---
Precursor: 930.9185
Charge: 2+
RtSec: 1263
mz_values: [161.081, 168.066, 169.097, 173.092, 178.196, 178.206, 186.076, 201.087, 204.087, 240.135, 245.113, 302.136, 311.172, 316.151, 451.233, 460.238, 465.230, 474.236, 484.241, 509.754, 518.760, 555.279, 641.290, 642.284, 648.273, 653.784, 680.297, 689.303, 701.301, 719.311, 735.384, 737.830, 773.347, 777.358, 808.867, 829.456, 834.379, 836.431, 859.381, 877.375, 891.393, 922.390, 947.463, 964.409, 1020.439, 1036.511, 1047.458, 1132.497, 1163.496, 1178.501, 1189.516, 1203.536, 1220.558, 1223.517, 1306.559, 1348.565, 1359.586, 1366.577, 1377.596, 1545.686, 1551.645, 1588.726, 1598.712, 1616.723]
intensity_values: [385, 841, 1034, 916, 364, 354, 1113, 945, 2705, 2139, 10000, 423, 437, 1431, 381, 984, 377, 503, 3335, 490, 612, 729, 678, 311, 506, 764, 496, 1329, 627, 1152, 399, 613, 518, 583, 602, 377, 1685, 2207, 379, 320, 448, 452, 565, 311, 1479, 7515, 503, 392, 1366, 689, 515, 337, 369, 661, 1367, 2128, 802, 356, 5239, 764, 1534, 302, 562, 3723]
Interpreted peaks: 169.097 int. PA | 240.135 int. APA | 245.113 y_2 | 311.172 int. APAA | 316.151 y_3 | 484.241 y_5 | 555.279 y_6 | 653.784 b_13²⁺ | 680.297 b_14-H2O²⁺ | 689.303 b_14²⁺ | 737.830 b_15²⁺ | 773.347 b_16²⁺ | 808.867 b_17²⁺ | 859.381 b_9 | 1047.458 b_11 | 1178.501 b_12 | 1306.559 b_13 | 1359.586 b_14-H2O | 1377.596 b_14 | 1545.686 b_16 | 1588.726 a_17 | 1598.712 b_17-H2O | 1616.723 b_17
Sequence: STGPASKDDSTMQAPAAPE [0.90]
Modifications: none | Formula: C75H121N21O32S | Monoisotopic mass: 1859.8207 Da | Mass error: +0.9 ppm | Bond coverage: 8 of 18 | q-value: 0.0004 | Protein: TPX2 C-terminal domain-containing protein (LOC112275491, A0A2K1IIJ8) | Location: 322-340 | Organism: Physcomitrium patens | Precursor neutral mass: 1859.822 Da | Stretches of unproven order: S1-D9, S10-T11, P18-E19

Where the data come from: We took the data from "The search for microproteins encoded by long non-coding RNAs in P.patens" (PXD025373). Organism of origin: Physcomitrium patens. The sample: material: gametophore; extract: endogenous peptides. The peptides were not produced by a protease digestion step. Spectra were recorded on Q Exactive HF using HCD fragmentation.